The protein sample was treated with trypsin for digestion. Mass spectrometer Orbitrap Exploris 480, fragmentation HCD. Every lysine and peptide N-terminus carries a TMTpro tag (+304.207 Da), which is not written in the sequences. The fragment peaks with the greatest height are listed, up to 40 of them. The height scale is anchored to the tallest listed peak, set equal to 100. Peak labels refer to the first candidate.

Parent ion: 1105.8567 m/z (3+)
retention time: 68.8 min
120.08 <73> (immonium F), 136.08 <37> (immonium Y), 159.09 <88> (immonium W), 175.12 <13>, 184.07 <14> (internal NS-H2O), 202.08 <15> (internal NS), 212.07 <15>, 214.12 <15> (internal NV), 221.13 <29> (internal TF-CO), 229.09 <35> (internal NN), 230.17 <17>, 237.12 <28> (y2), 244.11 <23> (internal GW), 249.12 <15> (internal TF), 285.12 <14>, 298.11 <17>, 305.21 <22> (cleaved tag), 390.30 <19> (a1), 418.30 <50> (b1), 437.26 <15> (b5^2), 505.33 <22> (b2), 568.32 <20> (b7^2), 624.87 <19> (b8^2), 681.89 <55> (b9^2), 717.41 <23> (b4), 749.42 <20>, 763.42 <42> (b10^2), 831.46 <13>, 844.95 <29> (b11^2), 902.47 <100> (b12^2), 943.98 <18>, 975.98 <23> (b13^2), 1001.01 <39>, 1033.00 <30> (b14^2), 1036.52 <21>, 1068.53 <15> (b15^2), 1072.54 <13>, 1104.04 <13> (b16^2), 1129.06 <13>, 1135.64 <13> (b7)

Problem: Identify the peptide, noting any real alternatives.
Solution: ISPDRVYINYYDM[Oxidation]NAANVGWNNSTFA
Estimated confidence: 99%
Alternative assignments: none

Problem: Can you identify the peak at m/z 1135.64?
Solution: The peak at m/z 1135.64 is b7: the first 7 residues (ISPDRVY), charge 1+.

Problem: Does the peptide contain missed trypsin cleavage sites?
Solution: Missed cleavages: 1; C-terminal to R5.